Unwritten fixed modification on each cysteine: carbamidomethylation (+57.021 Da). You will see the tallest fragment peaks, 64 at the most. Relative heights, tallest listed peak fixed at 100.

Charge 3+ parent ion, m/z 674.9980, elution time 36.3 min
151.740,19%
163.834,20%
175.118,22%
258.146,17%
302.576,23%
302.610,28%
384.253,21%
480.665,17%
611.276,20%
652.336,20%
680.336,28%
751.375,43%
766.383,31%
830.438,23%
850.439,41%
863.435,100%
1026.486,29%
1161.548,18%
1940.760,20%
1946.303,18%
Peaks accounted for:
- 175.118: y1 +R
- 652.336: y6
- 766.383: y7 +N
- 863.435: y8 +P
- 1026.486: y9 +Y
- 680.336: b7
- 751.375: b8 +A
- 850.439: b9 +V
Proposed sequence: EVAHATAAVM(+15.99)YPNTGATFR
Confidence in the match: 0.90
Calculated monoisotopic mass: 2021.9629 Da
Precursor mass error: +4.6 ppm
Backbone bonds with an ion: 8 of 18
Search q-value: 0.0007
Protein match: MHD domain-containing protein (ASPBRDRAFT_53717, A0A1L9UPM9)
Neutral mass: 2021.972 Da

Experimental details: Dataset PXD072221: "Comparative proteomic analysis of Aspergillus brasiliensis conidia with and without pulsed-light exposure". Biological source: Aspergillus brasiliensis CBS 101740. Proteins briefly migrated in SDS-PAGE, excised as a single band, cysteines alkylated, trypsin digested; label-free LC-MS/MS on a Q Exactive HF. Conditions of this sample: strain: CBS 101740; material: conidia; treatment: untreated control; dose: 0 J/cm2. The peptides result from digestion with trypsin. Acquisition was done on Q Exactive HF.